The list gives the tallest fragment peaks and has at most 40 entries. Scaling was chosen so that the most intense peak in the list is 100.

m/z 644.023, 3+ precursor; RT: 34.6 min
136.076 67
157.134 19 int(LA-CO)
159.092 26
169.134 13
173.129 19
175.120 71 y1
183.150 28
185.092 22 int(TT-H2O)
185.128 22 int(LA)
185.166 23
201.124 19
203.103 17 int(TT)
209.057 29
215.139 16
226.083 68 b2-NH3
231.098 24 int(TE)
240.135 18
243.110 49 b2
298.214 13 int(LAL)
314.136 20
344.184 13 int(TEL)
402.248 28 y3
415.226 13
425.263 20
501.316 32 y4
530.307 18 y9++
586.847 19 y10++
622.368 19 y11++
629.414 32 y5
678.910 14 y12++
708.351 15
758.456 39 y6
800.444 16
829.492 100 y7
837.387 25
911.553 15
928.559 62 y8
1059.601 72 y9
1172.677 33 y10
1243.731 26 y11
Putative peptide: NQTTELALMVAEKVVQR (prob. 99%)
Modified residues: none
Molecular formula: C82H144N24O27S
Calculated mass: 1929.0353 Da
Protein: ATP synthase subunit b (atpF, A0A0K2GI75)
Location: 128-144
Order taken from the database: N1-Q2, T3-E5, V15-Q16

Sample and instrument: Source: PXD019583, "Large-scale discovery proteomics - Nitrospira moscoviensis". The sample derives from Nitrospira moscoviensis. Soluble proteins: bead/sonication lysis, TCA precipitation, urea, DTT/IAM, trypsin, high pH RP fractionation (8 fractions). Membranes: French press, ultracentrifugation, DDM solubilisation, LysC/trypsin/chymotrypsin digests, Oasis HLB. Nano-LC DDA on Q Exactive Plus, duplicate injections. Experimental condition: strain: M-1; genome: NZ_CP011801.1; material: cells; medium: NOB mineral salts medium with nitrite; setting: membrane bioreactor, steady state; extract: membrane protein fraction (DDM solubilised). Peptides were generated by digestion with trypsin.